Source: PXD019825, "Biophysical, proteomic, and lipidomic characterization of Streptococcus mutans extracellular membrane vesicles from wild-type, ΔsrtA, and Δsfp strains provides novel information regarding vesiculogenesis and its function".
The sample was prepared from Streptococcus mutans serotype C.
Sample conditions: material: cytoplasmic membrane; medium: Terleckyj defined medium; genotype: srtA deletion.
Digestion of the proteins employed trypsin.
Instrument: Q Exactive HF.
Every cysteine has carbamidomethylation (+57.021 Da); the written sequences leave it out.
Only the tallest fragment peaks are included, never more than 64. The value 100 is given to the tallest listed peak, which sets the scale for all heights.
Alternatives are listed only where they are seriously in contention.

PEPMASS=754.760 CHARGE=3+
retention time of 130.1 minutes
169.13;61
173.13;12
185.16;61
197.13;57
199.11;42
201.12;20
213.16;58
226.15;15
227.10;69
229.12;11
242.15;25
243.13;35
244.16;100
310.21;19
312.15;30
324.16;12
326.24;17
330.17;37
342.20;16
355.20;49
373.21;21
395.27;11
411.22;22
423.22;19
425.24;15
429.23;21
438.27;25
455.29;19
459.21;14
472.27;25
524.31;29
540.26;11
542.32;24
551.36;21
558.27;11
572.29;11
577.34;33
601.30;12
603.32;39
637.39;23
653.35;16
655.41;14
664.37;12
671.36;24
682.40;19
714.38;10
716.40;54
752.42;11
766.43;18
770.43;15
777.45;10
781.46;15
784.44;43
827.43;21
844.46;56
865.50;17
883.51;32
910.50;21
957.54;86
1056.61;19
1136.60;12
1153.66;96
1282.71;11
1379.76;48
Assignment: VILESIEVPEPVIQLMVEPK
Certainty: confident
Mods: none | Elemental formula: C104H176N22O31S | Calculated mass: 2261.2593 Da | Intensity explained: 88% | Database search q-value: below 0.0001 | Neutral mass: 2261.258 Da
Fragment assignments: internal VP-CO 169.13; internal SI-CO 173.13; a2 185.16; internal VP 197.13; internal PE-CO 199.11; internal SI 201.12; b2 213.16; y2-H2O 226.15; internal PE 227.10; internal EV 229.12; internal IQ 242.15; internal LE 243.13; y2 244.16; internal PVI 310.21; internal LES-H2O 312.15; internal PEP 324.16; b3 326.24; internal LES 330.17; internal IEV 342.20; y3-H2O 355.20; y3 373.21; internal VPEP 423.22; internal SIEV 429.23; internal PVIQ 438.27; b4 455.29; internal ESIE 459.21; y4 472.27; b5-H2O 524.31; b5 542.32; internal PVIQL 551.36; y10++ 577.34; y5 603.32; b6-H2O 637.39; b6 655.41; internal PEPVIQ 664.37; internal PVIQLM 682.40; y6 716.40; b7-H2O 766.43; b7 784.44; y7-NH3 827.43; y7 844.46; b8-H2O 865.50; b8 883.51; y8 957.54; y9 1056.61; y10 1153.66; y11 1282.71; y12 1379.76